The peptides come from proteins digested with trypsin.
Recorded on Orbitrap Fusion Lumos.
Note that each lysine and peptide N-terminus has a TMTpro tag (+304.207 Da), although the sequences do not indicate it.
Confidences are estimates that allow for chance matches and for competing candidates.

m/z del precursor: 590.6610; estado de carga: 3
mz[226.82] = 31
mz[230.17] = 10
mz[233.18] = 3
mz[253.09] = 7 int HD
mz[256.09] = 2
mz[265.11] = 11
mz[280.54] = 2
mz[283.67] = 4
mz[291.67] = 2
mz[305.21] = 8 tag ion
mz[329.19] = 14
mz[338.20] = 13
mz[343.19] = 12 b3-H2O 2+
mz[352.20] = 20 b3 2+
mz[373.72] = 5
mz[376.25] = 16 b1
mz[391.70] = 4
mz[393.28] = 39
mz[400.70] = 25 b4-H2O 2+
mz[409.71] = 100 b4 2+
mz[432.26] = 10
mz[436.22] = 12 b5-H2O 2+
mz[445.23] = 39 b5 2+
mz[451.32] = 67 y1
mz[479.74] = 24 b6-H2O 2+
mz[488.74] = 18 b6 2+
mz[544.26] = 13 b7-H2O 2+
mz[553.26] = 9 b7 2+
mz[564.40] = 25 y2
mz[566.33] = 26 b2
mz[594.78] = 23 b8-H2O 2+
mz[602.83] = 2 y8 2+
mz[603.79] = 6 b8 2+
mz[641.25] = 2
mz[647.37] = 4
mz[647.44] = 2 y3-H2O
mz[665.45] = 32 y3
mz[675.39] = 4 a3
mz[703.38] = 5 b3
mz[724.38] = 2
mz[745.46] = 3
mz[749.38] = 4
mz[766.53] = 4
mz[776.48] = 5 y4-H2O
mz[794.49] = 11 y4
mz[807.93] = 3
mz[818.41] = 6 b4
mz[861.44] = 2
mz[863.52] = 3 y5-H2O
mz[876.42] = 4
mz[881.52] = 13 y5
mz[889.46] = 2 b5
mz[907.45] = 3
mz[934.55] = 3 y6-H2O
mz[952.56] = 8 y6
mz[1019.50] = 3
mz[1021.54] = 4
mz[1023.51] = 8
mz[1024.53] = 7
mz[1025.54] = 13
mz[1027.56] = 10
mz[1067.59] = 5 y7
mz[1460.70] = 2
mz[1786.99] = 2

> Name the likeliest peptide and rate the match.
  AW[Trp->Kynurenin]HDASETIK | 90%

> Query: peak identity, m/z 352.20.
m/z 352.20 is b3 2+: the first 3 residues (AWH), charge 2+.

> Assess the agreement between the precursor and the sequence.
Taking 590.6608 as the calculated m/z, the error equals +0.4 ppm.

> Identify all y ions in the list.
y1, y2, y3, y4, y5, y6, y7 and y8.